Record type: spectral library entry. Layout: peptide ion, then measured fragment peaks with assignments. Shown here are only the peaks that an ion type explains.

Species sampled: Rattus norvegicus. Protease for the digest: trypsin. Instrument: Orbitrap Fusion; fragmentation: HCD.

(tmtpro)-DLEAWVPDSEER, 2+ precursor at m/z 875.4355
158.093:5 [y1-NH3]
159.092:14 [imm. W]
175.119:40 [y1]
213.087:6 [internal PD]
287.134:7 [y2-NH3]
300.119:6 [internal PDS]
304.162:45 [y2]
305.215:20 [whole tag]
392.247:6 [a1]
420.242:43 [b1]
429.163:6 [internal PDSE]
520.236:100 [y4]
533.326:13 [b2]
558.204:5 [internal PDSEE]
634.372:10 [a3]
662.368:33 [b3]
715.289:13 [y6-NH3]
732.315:29 [y6]
733.405:46 [b4]
831.386:11 [y7]
891.489:15 [a5]
919.484:26 [b5]
1017.464:10 [y8]
1018.552:15 [b6]
1088.500:24 [y9]
1217.540:5 [y10]
1330.625:30 [y11]
Est. probability: 99%

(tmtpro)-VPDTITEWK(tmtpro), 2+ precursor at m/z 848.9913
159.092:2 [imm. W]
213.087:4 [internal PD]
231.097:1 [internal TE]
296.124:4 [internal PDT-H2O]
305.214:37 [whole tag]
314.135:9 [internal PDT]
376.288:56 [a1]
404.283:100 [b1]
427.219:3 [internal PDTI]
451.320:28 [y1]
528.266:2 [internal PDTIT]
616.362:10 [b3]
637.399:25 [y2]
657.309:4 [internal PDTITE]
717.410:6 [b4]
748.431:2 [y3-H2O]
766.442:10 [y3]
802.499:2 [a5]
830.493:4 [b5]
867.489:17 [y4]
931.541:1 [b6]
980.572:3 [y5]
1042.574:2 [b7-H2O]
1060.584:5 [b7]
1081.621:6 [y6]
1275.689:2 [y8-H2O]
1293.701:24 [y8]
Est. probability: 99%

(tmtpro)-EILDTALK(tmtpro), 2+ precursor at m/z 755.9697
305.215:47 [whole tag]
406.263:19 [a1]
434.258:100 [b1]
451.321:100 [y1]
519.348:6 [a2]
547.342:36 [b2]
564.404:30 [y2]
635.442:22 [y3]
660.426:25 [b3]
736.490:36 [y4]
775.453:66 [b4]
851.517:16 [y5]
858.492:6 [b5-H2O]
876.501:24 [b5]
919.544:5 [a6]
929.527:10 [b6-H2O]
947.538:27 [b6]
964.601:17 [y6]
1060.622:22 [b7]
1077.686:8 [y7]
Est. probability: 99%

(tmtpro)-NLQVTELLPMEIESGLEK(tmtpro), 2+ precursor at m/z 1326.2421
305.214:41 [whole tag]
419.257:71 [b1]
451.320:100 [y1]
532.341:37 [b2]
580.365:23 [y2]
660.400:68 [b3]
750.469:34 [y4]
759.468:50 [b4]
837.499:34 [y5]
860.513:21 [b5]
971.547:36 [b6-H2O]
989.557:83 [b6]
1102.642:40 [b7]
Est. probability: 99%

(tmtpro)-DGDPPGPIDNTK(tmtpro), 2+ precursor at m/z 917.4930
252.134:2 [internal PPG]
305.214:8 [whole tag]
365.218:2 [internal PGPI]
420.241:14 [b1]
451.320:13 [y1]
462.271:5 [internal PPGPI]
477.263:4 [b2]
480.245:4 [internal PGPID]
552.367:7 [y2]
573.328:4 [y8^2]
574.279:3 [b3-H2O]
577.298:15 [internal PPGPID]
592.290:100 [b3]
621.854:18 [y9^2]
649.384:1 [y3-NH3]
666.410:18 [y3]
689.342:6 [b4]
763.425:1 [y4-H2O]
781.437:9 [y4]
843.416:2 [b6]
991.574:8 [y6]
1048.595:12 [y7]
1127.637:1 [y8-H2O]
1145.648:13 [y8]
1168.582:1 [b9]
1224.690:3 [y9-H2O]
1242.701:40 [y9]
Est. probability: 99%